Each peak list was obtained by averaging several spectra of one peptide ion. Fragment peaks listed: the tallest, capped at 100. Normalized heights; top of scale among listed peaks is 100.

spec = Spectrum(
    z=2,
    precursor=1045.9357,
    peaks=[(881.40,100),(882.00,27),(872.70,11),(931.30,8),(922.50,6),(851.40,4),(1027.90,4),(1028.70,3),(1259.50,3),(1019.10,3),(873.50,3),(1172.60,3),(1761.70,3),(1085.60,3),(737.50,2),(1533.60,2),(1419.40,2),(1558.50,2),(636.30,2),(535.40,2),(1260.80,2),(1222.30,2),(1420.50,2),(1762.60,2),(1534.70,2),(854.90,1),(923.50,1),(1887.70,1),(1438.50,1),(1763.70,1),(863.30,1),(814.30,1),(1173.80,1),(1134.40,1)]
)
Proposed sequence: ETVPMNC[+57.0215]SSYANTTSEDGK
Match probability: 99%
Runners-up: nothing close
Intensity explained: 74% | Protein's organism: Gallus gallus
Marked peaks:
* 881.40 = y16++
* 872.70 = y16-H2O++
* 931.30 = y17++
* 922.50 = y9
* 851.40 = y8
* 1259.50 = y12
* 1172.60 = y11
* 1761.70 = y16
* 1085.60 = y10
* 737.50 = y7
* 1533.60 = y14
* 1419.40 = y13
* 636.30 = y6
* 1420.50 = y13 13C
* 1762.60 = y16 13C
* 1534.70 = y14 13C
* 923.50 = y9 13C
* 1887.70 = b17
* 814.30 = b7-H2O

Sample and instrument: The biological material was derived from Gallus gallus. Ion dissociation was performed by CID. MS2 resolution: low (0.5 m/z tolerance).